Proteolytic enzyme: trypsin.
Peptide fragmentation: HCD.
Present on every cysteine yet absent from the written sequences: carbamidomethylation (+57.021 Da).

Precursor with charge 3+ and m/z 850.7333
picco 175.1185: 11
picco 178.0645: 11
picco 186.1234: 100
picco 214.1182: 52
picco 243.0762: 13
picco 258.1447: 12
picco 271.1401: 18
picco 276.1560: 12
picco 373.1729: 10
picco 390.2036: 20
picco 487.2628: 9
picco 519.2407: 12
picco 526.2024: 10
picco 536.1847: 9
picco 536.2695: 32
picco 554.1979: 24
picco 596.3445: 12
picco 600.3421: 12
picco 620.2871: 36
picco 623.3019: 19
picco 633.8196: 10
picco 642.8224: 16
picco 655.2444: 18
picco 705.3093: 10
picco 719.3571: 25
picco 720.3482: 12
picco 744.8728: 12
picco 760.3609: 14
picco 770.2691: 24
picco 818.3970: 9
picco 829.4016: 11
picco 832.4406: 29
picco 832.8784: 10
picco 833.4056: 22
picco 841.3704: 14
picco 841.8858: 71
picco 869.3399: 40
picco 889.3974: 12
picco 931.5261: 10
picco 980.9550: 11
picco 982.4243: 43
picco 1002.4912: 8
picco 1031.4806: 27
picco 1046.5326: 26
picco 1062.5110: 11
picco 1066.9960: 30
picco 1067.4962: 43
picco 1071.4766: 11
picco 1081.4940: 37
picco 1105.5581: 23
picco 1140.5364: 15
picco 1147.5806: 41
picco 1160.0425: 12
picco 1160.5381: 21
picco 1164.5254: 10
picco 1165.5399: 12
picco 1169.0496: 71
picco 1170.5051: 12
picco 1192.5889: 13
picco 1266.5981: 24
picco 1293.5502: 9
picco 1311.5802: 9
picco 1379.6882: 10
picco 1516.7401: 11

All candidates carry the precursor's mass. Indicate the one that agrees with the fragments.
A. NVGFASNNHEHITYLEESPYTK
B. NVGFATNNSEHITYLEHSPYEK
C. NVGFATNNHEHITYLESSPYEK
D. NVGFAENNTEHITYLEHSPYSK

NVGFATNNSEHITYLEHSPYEK, choice B. Matched b and y ion counts: 6 for A, 17 for B, 10 for C and 6 for D.

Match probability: 0.99
Fragment assignments: 186.1234 a2, 214.1182 b2, 258.1447 y2-H2O, 271.1401 b3, 276.1560 y2, 519.2407 y4-NH3, 536.2695 y4, 623.3019 y5, 760.3609 y6, 889.3974 y7, 980.9550 y16²⁺, 1002.4912 y8, 1031.4806 y17²⁺, 1066.9960 y18²⁺, 1067.4962 y18²⁺ isotope, 1140.5364 y19²⁺, 1160.0425 y20-H2O²⁺, 1160.5381 y20-NH3²⁺, 1165.5399 y9, 1169.0496 y20²⁺, 1266.5981 y10, 1379.6882 y11, 1516.7401 y12